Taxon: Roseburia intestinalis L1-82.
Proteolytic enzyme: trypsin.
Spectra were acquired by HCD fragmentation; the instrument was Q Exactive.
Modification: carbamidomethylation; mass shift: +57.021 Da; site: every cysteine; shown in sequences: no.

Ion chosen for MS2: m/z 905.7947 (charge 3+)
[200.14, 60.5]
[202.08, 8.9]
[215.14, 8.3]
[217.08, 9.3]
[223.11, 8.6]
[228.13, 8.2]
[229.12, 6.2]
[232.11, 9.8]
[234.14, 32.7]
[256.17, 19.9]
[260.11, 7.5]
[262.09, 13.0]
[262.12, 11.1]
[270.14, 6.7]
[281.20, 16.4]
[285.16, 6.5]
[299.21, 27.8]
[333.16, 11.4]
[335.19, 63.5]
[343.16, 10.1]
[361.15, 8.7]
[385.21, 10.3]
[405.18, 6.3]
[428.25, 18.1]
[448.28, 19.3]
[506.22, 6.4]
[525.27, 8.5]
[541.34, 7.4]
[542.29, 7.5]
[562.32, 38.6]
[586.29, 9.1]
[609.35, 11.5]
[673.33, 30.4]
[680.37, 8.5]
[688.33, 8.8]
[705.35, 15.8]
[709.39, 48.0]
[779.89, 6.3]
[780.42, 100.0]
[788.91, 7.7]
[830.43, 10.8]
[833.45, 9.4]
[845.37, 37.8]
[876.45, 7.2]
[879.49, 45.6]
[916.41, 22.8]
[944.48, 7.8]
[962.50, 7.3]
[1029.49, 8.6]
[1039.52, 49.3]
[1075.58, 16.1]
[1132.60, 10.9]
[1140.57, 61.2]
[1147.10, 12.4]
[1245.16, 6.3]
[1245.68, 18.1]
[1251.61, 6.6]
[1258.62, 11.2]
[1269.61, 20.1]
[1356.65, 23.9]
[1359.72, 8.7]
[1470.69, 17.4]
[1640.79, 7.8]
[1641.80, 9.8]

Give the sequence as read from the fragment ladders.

The neutral mass is 2714.362 Da for the 3+ precursor at m/z 905.7947.

Take water plus a proton (19.018) as the start and read the y series from the C-terminus:
y2 234.14: +215.12 = possibly K + S
y3 335.19: +101.05 = T
y4 448.28: +113.09 = L/I
y5 562.32: +114.04 = N
y6 709.39: +147.07 = F
y7 780.42: +71.03 = A
y8 879.49: +99.07 = V
y9 1039.52: +160.03 = C(+57.02)
y10 1140.57: +101.05 = T
y11 1269.61: +129.04 = E
y12 1356.65: +87.04 = S
y13 1470.69: +114.04 = N
y15 1640.79: +170.10 = possibly A + V, or G + L/I
From the final y ion to the whole peptide (MH+): 1074.58 = a gap (residues unknown)

b ions, from the N-terminus, starting at a proton (1.007):
b2 200.14: +199.13 = possibly A + K
b3 299.21: +99.07 = V
b4 428.25: +129.04 = E
b5 542.29: +114.04 = N
b6 705.35: +163.06 = Y
b7 833.45: +128.10 = K
b8 962.50: +129.05 = E
b9 1075.58: +113.08 = L/I
b10 1132.60: +57.02 = G
b11 1245.68: +113.08 = L/I
b12 1359.72: +114.04 = N

From these steps alone: [gap 199.13]VENYKELGLNSETCVAFNLT[gap 215.12]. L is written for L/I.

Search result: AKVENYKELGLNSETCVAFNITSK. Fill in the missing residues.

Gap 199.13 -> AK (199.132)
Gap 215.12 -> SK (215.127)
The whole peptide comes to 2714.359 Da, against 2714.362 measured.

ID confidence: 99%
Peak identities: 200.14 -> b2, 202.08 -> int(NS), 215.14 -> int(IT), 217.08 -> int(SE), 228.13 -> int(LN), 229.12 -> int(VE), 232.11 -> int(CV-CO), 234.14 -> y2, 260.11 -> int(CV), 262.09 -> int(TC), 262.12 -> int(FN), 281.20 -> b3-H2O, 285.16 -> int(GLN), 299.21 -> b3, 333.16 -> int(AFN), 335.19 -> y3, 343.16 -> int(VEN), 361.15 -> int(TCV), 428.25 -> b4, 448.28 -> y4, 506.22 -> int(VENY), 525.27 -> b5-NH3, 542.29 -> b5, 562.32 -> y5, 680.37 -> b12++, 688.33 -> b6-NH3, 705.35 -> b6, 709.39 -> y6, 779.89 -> b14-NH3++, 780.42 -> y7, 833.45 -> b7, 879.49 -> y8, 944.48 -> b8-H2O, 962.50 -> b8, 1039.52 -> y9, 1075.58 -> b9, 1132.60 -> b10, 1140.57 -> y10, 1245.68 -> b11, 1251.61 -> y11-H2O, 1258.62 -> y22++, 1269.61 -> y11, 1356.65 -> y12, 1359.72 -> b12, 1470.69 -> y13, 1640.79 -> y15, 1641.80 -> y15 isotope